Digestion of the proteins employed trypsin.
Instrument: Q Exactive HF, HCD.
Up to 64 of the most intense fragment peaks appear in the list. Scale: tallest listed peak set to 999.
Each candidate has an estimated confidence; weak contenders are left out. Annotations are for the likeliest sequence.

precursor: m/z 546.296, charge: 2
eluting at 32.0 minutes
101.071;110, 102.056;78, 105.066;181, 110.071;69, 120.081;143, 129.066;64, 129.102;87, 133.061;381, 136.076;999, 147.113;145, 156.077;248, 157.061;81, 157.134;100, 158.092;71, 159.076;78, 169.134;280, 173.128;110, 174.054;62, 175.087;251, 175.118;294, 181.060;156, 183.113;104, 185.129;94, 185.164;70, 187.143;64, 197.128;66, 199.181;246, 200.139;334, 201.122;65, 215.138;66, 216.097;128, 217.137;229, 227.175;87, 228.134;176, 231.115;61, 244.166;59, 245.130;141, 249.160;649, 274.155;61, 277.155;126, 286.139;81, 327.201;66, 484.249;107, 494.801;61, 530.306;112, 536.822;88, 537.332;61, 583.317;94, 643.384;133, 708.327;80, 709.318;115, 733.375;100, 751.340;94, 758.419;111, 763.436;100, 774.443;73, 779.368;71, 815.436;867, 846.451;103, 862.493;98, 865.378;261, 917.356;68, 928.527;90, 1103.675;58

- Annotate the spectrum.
  imm(Q) (101.071), imm(Y) (136.076), y1-NH3+ (158.092), y1+ (175.118), a2+ (249.160), b2+ (277.155), internal-IGD (286.139), y4+ (530.306), y5+ (643.384), y6+ (758.419), y7+ (815.436), y8+ (928.527)

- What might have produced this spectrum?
  YIGDIIQNR (prob. 0.99)

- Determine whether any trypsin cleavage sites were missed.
  No site was missed.